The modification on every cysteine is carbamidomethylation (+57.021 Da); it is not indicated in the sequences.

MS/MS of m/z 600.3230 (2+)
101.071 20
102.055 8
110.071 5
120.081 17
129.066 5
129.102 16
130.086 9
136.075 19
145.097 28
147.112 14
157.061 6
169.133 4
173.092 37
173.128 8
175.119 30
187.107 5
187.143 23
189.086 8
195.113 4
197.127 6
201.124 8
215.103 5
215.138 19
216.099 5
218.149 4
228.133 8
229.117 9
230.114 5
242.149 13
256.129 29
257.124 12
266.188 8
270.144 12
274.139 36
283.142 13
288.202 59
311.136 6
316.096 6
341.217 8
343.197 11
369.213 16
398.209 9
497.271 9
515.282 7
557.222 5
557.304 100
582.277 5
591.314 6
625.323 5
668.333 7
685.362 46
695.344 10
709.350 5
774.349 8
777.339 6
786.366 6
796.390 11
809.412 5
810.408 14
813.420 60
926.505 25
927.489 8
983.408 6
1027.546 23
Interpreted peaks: {"175.119": "y1", "288.202": "y2", "557.304": "y5", "685.362": "y6", "813.420": "y7", "926.505": "y8", "1027.546": "y9", "173.092": "b2", "274.139": "b3", "515.282": "b5", "668.333": "y6-NH3", "796.390": "y7-NH3", "398.209": "y7-H2O^2", "256.129": "b3-H2O", "369.213": "b4-H2O", "497.271": "b5-H2O", "625.323": "b6-H2O", "145.097": "a2", "591.314": "precursor-H2O^2", "187.143": "TL-CO internal", "197.127": "TL-H2O internal", "201.124": "DL-CO internal", "215.138": "TL internal", "229.117": "DL internal", "242.149": "LQ internal", "257.124": "QQ internal", "283.142": "QPG internal", "343.197": "TLQ internal", "101.071": "immonium Q"}
Peptide: TATLQQPGDLR
Estimated confidence: 0.99
Theoretical neutral mass: 1198.6306 Da
Precursor error: +0.7 ppm
Intensity explained: 71%
Bond coverage: 7 of 10
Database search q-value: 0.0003
Protein match: non-specific serine/threonine protein kinase (MARPO_0017s0028, A0A2R6XFQ0)
Protein positions: 351-361
Observed mass: 1198.631 Da

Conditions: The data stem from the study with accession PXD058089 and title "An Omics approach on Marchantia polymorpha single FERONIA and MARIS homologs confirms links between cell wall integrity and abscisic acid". Sample species: Marchantia polymorpha. Conditions of this sample: run type: fraction series; material: thallus with rhizoids; pooled conditions: Tak-1, Tak-2, Mpfer-1, Mpmri-1; extract: strong cation exchange fractionation; fraction: SCX fraction 5. The digest was prepared with trypsin. Instrument = Q Exactive Plus; fragmentation = HCD.